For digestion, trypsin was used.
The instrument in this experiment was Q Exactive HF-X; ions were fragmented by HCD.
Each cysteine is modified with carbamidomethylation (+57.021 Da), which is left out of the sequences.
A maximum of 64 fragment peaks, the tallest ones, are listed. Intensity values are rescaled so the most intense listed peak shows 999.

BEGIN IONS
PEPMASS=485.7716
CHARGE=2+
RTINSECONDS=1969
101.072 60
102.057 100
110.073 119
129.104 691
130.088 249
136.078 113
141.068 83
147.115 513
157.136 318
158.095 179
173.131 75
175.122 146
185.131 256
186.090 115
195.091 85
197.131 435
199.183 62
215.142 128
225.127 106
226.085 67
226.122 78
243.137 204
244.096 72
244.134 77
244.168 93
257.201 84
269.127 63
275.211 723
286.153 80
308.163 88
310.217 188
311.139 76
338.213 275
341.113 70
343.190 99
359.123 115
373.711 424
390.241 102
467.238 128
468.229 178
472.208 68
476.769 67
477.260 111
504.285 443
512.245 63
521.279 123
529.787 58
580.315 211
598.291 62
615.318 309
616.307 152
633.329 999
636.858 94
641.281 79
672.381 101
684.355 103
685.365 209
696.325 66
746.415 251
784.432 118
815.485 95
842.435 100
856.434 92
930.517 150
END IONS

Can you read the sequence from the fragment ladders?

For the precursor at m/z 485.7716 in charge state 2+, the neutral mass is 969.529 Da.

The y-ion series, read from the C-terminus, with a start of 19.018 (water plus a proton):
y1 147.115: +128.097 = K
y2 275.211: +128.096 = K
y3 390.241: +115.030 = D
y4 504.285: +114.044 = N
y5 633.329: +129.044 = E
y6 746.415: +113.086 = L/I
Between the last y ion and the whole peptide (MH+): 224.12 = a gap, not read here

The b series is read from the N-terminus and starts from a proton (1.007):
b(n) 225.127: +224.120 = a gap, not read here
b(n) 338.213: +113.086 = L/I
b(n) 696.325: +358.112 = a gap, not read here
From the last b ion to the whole peptide (MH+ - H2O): 256.20 = tentatively K + K

Reading, N- to C-terminus: [gap 224.120]LENDKK (unresolved stretches are given as masses). Any L could be I.

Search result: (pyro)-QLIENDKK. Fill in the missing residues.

(pyro)-QL accounts for the 224.120 gap (calc. 224.116).
Its calculated mass is 969.513 Da, and the precursor gives 969.529.

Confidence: 99%
Matched peaks:
  147.115 y1
  275.211 y2
  390.241 y3
  504.285 y4
  633.329 y5
  746.415 y6
  373.711 y6^2
  225.127 b2
  338.213 b3
  696.325 b6
  129.104 y1-H2O
  130.088 y1-NH3
  257.201 y2-H2O
  244.134 y4-NH3^2
  615.318 y5-H2O
  616.307 y5-NH3
  308.163 y5-H2O^2
  197.131 a2
  310.217 a3
  476.769 precursor-H2O^2
  477.260 precursor-NH3^2
  215.142 int. IE-CO
  226.085 int. EN-H2O
  243.137 int. IE
  244.096 int. EN
  341.113 int. END-H2O
  359.123 int. END
  472.208 int. IEND
  101.072 immonium Q
  102.057 immonium E